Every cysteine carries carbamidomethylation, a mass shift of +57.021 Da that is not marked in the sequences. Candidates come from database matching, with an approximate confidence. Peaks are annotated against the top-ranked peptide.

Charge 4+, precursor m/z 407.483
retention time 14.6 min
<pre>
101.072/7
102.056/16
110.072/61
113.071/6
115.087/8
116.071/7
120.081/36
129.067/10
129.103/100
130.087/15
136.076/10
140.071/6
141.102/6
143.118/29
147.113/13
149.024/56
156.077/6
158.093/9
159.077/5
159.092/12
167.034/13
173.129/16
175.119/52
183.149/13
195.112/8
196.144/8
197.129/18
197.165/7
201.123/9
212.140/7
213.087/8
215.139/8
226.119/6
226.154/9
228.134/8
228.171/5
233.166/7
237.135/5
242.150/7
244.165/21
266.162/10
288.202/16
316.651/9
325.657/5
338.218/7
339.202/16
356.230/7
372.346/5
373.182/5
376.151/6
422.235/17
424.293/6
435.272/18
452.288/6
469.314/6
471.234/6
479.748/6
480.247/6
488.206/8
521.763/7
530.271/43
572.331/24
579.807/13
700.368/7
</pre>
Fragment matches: 175.119 [y1]; 288.202 [y2]; 435.272 [y3]; 572.331 [y4]; 422.235 [y6++]; 479.748 [y7++]; 530.271 [y8++]; 579.807 [y9++]; 228.171 [b2]; 356.230 [b3]; 469.314 [b4]; 158.093 [y1-NH3]; 471.234 [y7-NH3++]; 521.763 [y8-NH3++]; 338.218 [b3-H2O]; 339.202 [b3-NH3]; 452.288 [b4-NH3]; 226.154 [b4-H2O++]; 173.129 [int(VT-CO)]; 201.123 [int(VT)]; 228.134 [int(VQ)]; 242.150 [int(QL)]; 373.182 [int(TDR)]; 101.072 [imm Q]; 110.072 [imm H]; 120.081 [imm F]; 480.247 [y7++ iso1]
Putative peptide: KVQLVTDRDHFIR 99%
Mods: none | From protein: Transmembrane prolyl 4-hydroxylase (P4HTM, Q9NXG6) | Protein positions: 124-136 | Protein's organism: Homo sapiens | Precursor neutral mass: 1625.903 Da

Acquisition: The material is from Homo sapiens. Recorded for this sample: strain: HUVEC (primary human umbilical vein endothelial cells); material: endothelial cells; extract: cytoplasmic protein fraction; treatment: untreated control; method: Q Exactive, data-dependent acquisition, label-free. Cleaved with trypsin. The technique used to fragment the peptides was HCD.